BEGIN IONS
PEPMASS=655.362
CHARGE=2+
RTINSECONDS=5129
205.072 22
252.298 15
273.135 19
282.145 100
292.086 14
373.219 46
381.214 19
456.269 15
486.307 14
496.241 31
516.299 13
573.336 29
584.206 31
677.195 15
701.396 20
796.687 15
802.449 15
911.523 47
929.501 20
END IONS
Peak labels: 282.145 is b2, 373.219 is y3, 496.241 is b4, 573.336 is y5, 701.396 is y6, 929.501 is y8, 381.214 is b3, 486.307 is y4
Putative peptide: (pyro)-QK(ac)VDLQSLPTR
Match probability: 0.99
Chemical formula: C57H96N16O19 | Calculated mass: 1308.7038 Da | Matched intensity: 56% | Cleavages seen: 7 of 10 | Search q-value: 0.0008 | Measured neutral mass: 1308.709 Da | Order not shown by the fragments: Q1-K2, P9-R11

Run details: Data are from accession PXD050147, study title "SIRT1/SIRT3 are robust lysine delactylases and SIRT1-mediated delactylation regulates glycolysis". The sample analysed here came from Homo sapiens. Experimental condition: strain: HepG2; material: cells; health: hepatoblastoma; genotype: wild type; extract: lysine acetylation peptide enrichment (pan anti-Kac). The protein sample was treated with trypsin for digestion. MS2 spectra: HCD, acquired on Q Exactive HF.